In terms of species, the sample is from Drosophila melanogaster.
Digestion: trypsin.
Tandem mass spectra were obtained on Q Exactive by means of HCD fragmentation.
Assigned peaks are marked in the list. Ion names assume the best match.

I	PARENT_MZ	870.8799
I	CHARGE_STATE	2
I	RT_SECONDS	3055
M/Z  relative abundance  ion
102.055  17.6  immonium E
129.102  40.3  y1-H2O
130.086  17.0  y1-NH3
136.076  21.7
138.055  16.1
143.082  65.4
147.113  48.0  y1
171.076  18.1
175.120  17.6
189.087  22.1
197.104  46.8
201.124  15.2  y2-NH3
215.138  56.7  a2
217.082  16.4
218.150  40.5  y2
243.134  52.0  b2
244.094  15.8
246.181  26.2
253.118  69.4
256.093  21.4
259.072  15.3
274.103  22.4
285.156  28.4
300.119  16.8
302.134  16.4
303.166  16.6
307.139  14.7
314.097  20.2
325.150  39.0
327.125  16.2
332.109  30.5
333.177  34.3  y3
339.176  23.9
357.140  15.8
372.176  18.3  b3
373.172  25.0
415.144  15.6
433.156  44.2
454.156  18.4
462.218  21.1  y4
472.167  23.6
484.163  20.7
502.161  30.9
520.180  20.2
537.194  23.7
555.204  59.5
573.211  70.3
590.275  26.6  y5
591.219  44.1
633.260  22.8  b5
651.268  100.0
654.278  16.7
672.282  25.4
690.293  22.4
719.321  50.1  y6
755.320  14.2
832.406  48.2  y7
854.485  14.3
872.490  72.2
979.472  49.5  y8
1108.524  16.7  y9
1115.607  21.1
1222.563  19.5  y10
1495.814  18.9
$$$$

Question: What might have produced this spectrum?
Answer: LEEM(+15.99)NEFLEQEDAK 90%